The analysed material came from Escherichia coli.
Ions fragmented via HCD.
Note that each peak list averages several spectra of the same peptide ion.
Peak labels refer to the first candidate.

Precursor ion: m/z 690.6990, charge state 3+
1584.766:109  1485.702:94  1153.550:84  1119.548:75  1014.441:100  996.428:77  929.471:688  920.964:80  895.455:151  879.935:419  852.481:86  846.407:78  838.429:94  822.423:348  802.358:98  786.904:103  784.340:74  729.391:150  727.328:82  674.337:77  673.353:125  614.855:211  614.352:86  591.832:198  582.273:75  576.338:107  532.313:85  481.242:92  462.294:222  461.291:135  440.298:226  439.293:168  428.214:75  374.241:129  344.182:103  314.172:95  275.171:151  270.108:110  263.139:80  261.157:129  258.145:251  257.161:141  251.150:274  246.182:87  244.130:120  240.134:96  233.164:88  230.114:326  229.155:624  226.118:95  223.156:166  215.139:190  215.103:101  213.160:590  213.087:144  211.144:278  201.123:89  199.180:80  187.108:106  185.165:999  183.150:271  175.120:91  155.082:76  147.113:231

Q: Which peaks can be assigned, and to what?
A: 147.113 y1 +K; 275.171 y2 +Q; 374.241 y3 +V; 532.313 y5 +SA; 614.855 y11++; 729.391 y13++ +ND; 786.904 y14++ +D; 822.423 y15++ +A; 879.935 y16++ +D; 929.471 y17++ +V; 213.160 b2 +LV; 257.161 y2-H2O; 258.145 y2-NH3; 920.964 y17-NH3++; 185.165 a2; 187.108 VD-CO internal; 215.103 VD internal; 314.172 VVD internal; 428.214 AQVE internal

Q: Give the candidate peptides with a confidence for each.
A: LVVDADNDIRAQVESAVQK (99%)

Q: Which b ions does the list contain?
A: b2.

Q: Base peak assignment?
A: The annotation at m/z 185.165 is a2, which stands for the first 2 residues (LV), charge 1+, minus CO.

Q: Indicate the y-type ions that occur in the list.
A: y1, y2, y3, y5, y11, y13, y14, y15, y16 and y17.